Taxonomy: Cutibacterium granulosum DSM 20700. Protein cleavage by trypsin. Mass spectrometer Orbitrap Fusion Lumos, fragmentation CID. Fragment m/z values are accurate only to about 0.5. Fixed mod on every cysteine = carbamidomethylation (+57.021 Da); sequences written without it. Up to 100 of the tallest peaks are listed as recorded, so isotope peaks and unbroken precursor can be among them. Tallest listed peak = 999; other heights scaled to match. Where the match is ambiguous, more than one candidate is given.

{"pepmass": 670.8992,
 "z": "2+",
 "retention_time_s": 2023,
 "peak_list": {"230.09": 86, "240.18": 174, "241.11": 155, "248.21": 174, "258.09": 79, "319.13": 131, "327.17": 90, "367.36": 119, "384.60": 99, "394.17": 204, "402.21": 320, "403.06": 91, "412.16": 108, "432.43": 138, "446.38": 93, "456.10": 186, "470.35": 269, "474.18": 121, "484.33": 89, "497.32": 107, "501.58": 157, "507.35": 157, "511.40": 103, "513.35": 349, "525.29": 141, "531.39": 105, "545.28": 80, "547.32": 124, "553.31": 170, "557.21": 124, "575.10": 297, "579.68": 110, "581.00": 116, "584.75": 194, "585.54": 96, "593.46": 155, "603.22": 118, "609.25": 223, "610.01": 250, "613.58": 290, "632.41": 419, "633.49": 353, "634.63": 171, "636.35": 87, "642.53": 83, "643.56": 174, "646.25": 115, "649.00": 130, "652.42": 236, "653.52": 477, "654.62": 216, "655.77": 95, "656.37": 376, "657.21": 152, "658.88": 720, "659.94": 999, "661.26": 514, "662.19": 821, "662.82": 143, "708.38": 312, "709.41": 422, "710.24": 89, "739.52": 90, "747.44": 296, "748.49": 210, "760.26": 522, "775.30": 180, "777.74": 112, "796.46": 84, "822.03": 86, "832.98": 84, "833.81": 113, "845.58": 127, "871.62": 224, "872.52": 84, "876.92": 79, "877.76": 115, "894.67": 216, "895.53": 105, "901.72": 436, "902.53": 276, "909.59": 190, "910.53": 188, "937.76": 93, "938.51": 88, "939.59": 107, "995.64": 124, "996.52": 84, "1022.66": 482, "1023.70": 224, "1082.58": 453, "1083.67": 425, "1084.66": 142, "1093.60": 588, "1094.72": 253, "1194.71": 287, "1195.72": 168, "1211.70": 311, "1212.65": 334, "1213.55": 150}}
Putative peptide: DVVRPGATILATK
P(correct): 0.90
Next best: none found
Modified residues: none | Formula: C59H105N17O18 | Backbone bonds with an ion: 8 of 12 | Neutral mass: 1339.784 Da
Ion assignments: 248.21 [y2]; 319.13 [y3]; 432.43 [y4]; 470.35 [b4]; 545.28 [y5]; 613.58 [y12²⁺]; 646.25 [y6]; 662.19 [precursor-H2O²⁺]; 796.46 [b8]; 871.62 [y9]; 872.52 [y9 isotope]; 909.59 [b9]; 1022.66 [b10]; 1023.70 [b10 isotope]; 1093.60 [b11]; 1094.72 [b11 isotope]; 1194.71 [b12]; 1195.72 [b12 isotope]